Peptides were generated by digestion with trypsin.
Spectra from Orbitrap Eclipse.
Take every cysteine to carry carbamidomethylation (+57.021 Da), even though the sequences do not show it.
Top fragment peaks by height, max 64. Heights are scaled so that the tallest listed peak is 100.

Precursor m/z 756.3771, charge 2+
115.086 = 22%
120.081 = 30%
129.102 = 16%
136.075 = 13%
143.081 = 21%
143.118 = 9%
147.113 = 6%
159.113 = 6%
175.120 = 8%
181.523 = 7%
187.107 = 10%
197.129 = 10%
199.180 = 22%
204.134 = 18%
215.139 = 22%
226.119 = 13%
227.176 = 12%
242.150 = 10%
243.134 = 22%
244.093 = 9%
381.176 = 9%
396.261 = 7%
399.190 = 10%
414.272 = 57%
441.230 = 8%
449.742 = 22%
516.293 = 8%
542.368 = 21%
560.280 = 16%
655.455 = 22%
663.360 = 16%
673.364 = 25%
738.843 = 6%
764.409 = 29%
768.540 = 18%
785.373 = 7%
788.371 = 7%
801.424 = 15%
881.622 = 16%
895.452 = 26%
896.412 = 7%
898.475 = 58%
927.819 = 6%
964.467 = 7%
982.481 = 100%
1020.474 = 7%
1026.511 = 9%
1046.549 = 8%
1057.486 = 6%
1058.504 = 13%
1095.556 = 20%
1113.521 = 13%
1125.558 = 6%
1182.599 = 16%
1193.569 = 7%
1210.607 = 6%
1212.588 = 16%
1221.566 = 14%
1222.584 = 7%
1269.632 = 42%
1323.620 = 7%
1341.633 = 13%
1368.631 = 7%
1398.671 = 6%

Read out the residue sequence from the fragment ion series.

Precursor m/z = 756.3771, charge = 2+, neutral mass = 1510.740 Da.

For the y series, read from the C-terminus and start from water plus a proton (19.018):
y1 175.120: +156.102 = R
y? 516.293: +341.173 = a gap, left open
y? 663.360: +147.067 = F
y? 764.409: +101.049 = T
y? 895.452: +131.043 = M
y? 982.481: +87.029 = S
y? 1095.556: +113.075 = L/I
y? 1182.599: +87.043 = S
y? 1269.632: +87.033 = S
y? 1398.671: +129.039 = E
Interval from the last y ion to the full peptide (MH+): 113.08 = L/I

Sequence with mass gaps: LESSLSMTF(341.173 Da)R. Each L may be isoleucine.

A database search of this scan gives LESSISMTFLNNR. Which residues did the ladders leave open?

The gap of 341.173 is LNN, calculated 341.170.
Its calculated mass is 1510.745 Da, and the precursor gives 1510.740.

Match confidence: confident, 99%
Assigned peaks: 120.08 = Imm-F, 175.12 = y1, 215.14 = a2, 243.13 = b2, 399.19 = b4-H2O, 516.29 = y4, 663.36 = y5, 764.41 = y6, 895.45 = y7, 964.47 = y8-H2O, 982.48 = y8, 1095.56 = y9, 1182.60 = y10, 1269.63 = y11, 1398.67 = y12
Further peaks fit a co-eluting peptide: AAVSDDGDAVRPTVVEGEDQELLLKPIGK (4+, m/z 756.15): 143.08 = b2, 147.11 = y1, 204.13 = y2, 242.15 = b3, 414.27 = y4, 542.37 = y5, 655.46 = y6, 768.54 = y7, 881.62 = y8